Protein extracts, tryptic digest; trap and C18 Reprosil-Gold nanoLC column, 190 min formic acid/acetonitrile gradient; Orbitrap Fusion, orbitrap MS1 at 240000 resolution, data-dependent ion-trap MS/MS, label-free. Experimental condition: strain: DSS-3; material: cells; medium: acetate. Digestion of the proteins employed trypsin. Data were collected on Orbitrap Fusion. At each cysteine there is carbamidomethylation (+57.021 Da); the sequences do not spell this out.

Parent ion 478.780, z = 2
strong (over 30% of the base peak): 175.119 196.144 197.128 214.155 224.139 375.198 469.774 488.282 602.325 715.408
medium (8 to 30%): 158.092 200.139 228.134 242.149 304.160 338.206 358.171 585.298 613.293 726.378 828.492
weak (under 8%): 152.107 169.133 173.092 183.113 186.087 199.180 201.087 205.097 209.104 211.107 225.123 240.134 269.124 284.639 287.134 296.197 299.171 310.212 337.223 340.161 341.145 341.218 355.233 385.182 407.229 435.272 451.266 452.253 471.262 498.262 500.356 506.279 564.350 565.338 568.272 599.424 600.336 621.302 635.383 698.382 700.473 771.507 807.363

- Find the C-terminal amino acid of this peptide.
  R = arginine.

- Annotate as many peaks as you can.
  175.12 -> y1+, 304.16 -> y2+, 375.20 -> y3+, 488.28 -> y4+, 602.33 -> y5+, 715.41 -> y6+, 828.49 -> y7+, 242.15 -> b2+, 355.23 -> b3+, 158.09 -> y1-NH3+, 287.13 -> y2-NH3+, 358.17 -> y3-NH3+, 585.30 -> y5-NH3+, 698.38 -> y6-NH3+, 224.14 -> b2-H2O+, 225.12 -> b2-NH3+, 337.22 -> b3-H2O+, 338.21 -> b3-NH3+, 451.27 -> b4-H2O+, 452.25 -> b4-NH3+, 564.35 -> b5-H2O+, 565.34 -> b5-NH3+, 635.38 -> b6-H2O+, 214.16 -> a2+, 469.77 -> parent-H2O++, 173.09 -> AE-CO internal, 200.14 -> IN-CO internal, 201.09 -> AE internal, 228.13 -> IN internal, 299.17 -> NIA internal, 341.22 -> LIN internal

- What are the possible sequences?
  QLINIAER (very strong)

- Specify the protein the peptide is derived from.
  C4-dicarboxylate transport transcriptional regulatory protein DctD (dctD-1, Q5LS76, Ruegeria pomeroyi), residues 351 to 358.